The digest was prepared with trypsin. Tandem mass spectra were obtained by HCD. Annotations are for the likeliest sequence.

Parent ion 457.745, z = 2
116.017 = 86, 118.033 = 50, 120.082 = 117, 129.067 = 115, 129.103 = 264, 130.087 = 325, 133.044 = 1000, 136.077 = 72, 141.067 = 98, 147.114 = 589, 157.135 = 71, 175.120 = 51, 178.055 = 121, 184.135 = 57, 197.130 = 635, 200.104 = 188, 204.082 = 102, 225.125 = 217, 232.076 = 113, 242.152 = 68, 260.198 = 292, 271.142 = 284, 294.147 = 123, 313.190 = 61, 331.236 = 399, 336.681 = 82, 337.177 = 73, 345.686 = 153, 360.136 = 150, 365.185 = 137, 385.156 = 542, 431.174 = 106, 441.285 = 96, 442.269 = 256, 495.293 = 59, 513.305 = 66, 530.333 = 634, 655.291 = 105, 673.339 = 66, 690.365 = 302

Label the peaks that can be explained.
[(147.114, "y1 +K"), (260.198, "y2 +L"), (331.236, "y3 +A"), (530.333, "y5 +AQ"), (690.365, "y6 +C(+57.02)"), (345.686, "y6++"), (225.125, "b2 +(-17.03)-QL"), (385.156, "b3 +C(+57.02)"), (655.291, "b6 +AQA"), (129.103, "y1-H2O"), (130.087, "y1-NH3"), (441.285, "y4-H2O"), (442.269, "y4-NH3"), (513.305, "y5-NH3"), (673.339, "y6-NH3"), (337.177, "y6-NH3++"), (197.130, "a2"), (200.104, "int. AQ"), (204.082, "int. C(+57.02)A-CO"), (232.076, "int. C(+57.02)A"), (271.142, "int. AQA"), (313.190, "int. QAL"), (360.136, "int. C(+57.02)AQ"), (431.174, "int. C(+57.02)AQA"), (133.044, "immonium C(cam)")]

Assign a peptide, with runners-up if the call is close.
(-17.03)-QLC(+57.02)AQALK, probability 99%

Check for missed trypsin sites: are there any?
No missed sites.

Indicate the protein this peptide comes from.
Mitochondrial enolase superfamily member 1 (ENOSF1, Q7L5Y1), residues 206 to 213.

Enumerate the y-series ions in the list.
y1, y2, y3, y5 and y6.

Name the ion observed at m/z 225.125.
m/z 225.125 is labelled b2, which refers to the first 2 residues (QL), charge 1+.